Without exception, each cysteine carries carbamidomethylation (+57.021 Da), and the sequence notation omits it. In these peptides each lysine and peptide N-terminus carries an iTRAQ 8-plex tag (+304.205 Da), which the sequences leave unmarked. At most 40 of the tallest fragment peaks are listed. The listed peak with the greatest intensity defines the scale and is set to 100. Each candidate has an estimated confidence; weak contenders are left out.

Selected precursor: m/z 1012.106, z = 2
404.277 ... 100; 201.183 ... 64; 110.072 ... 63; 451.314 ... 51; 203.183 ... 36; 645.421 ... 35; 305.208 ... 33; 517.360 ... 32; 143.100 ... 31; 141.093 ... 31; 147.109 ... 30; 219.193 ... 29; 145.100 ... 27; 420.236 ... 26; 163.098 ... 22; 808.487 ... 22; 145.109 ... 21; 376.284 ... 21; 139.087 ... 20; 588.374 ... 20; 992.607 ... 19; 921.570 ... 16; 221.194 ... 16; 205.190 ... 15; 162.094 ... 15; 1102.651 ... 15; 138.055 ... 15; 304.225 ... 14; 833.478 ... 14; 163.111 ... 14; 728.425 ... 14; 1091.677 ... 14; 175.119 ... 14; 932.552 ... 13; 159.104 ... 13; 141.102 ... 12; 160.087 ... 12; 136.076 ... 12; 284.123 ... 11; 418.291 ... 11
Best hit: VIQYLAVVASSHK - confident
Modifications: only the fixed ones
Theoretical neutral mass: 2022.2087 Da
Share of listed intensity explained: 45%
Bonds covered: 10 of 12
Neutral mass: 2022.197 Da
Residues the ladder does not order: A9-S11
Identified fragments: H immonium = 110.072; Y immonium = 136.076; a1 = 376.284; b1 = 404.277; y1 = 451.314; b2 = 517.360; y2 = 588.374; b3 = 645.421; b4 = 808.487; y5 = 833.478; b5 = 921.570; y6 = 932.552; b6 = 992.607; b7 = 1091.677; y8 = 1102.651

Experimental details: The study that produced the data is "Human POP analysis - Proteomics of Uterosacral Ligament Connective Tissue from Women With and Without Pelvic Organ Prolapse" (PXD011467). Sample species: Homo sapiens. Conditions of this sample: material: uterosacral ligament connective tissue. Peptides were produced with trypsin as the protease. The instrument in this experiment was Q Exactive.